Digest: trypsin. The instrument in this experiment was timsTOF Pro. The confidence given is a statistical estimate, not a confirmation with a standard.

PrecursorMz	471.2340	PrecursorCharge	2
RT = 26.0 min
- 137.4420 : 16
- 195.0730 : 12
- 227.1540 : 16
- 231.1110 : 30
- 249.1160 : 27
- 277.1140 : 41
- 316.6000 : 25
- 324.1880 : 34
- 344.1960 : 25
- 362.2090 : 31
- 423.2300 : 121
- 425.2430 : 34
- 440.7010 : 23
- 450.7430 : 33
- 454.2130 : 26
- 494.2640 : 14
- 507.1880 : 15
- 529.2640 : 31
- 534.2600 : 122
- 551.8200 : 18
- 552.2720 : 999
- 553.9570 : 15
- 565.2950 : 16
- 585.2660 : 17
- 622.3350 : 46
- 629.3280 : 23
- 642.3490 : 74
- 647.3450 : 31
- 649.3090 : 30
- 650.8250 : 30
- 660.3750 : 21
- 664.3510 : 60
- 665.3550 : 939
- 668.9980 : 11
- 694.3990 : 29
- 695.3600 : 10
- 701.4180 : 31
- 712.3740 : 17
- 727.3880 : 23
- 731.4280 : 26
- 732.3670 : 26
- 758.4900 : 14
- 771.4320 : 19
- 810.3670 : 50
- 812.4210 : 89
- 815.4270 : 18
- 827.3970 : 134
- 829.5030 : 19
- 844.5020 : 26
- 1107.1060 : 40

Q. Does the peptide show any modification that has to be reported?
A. Nope.

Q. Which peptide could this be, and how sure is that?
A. EFIETFR
Assignment confidence: 0.99

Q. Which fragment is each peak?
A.
- y(3)+, 423.23
- y(4)+, 552.27
- y(5)+, 665.36
- y(6)+, 812.42
- b(2)+, 277.11
- y(4)-H2O+, 534.26
- y(5)-H2O+, 647.35

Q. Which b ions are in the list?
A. b2.

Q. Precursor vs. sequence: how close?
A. The m/z should be 471.2400 in theory, so the error is -12.7 ppm.

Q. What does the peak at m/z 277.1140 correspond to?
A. m/z 277.1140 is due to b(2)+, that is, the first 2 residues (EF), charge 1+.